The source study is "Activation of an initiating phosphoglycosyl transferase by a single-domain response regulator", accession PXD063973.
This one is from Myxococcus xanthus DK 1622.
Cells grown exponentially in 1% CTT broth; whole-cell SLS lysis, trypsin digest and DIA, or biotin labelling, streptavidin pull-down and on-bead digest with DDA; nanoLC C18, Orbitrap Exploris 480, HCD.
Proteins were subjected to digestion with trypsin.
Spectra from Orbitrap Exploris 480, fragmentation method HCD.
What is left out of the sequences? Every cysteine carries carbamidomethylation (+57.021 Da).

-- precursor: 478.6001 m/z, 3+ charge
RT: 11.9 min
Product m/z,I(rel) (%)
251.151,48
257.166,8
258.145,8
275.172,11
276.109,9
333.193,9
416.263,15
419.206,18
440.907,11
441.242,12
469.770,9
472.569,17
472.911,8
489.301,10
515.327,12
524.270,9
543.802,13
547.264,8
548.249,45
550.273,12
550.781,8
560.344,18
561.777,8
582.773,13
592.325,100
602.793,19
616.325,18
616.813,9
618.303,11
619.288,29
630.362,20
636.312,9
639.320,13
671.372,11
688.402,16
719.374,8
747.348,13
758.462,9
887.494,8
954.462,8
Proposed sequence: LHPAQEKDVALGR, probability 0.99
Mods: none | Molecular formula: C62H104N20O19 | Backbone bonds with an ion: 8 of 12 | Taxon: Myxococcus xanthus | Neutral mass: 1432.778 Da
Ion assignments:
m/z 251.151: b2
m/z 416.263: y4
m/z 440.907: y12+++
m/z 441.242: y12+++ M+1
m/z 515.327: y5
m/z 543.802: y10++
m/z 592.325: y11++
m/z 630.362: y6
m/z 758.462: y7
m/z 887.494: y8
Further peaks fit a co-eluting peptide: RFNEAQQATIQK (3+, m/z 478.59): y2 275.172, y4 489.301, b4 547.264, y5 560.344, b5 618.303, y6 688.402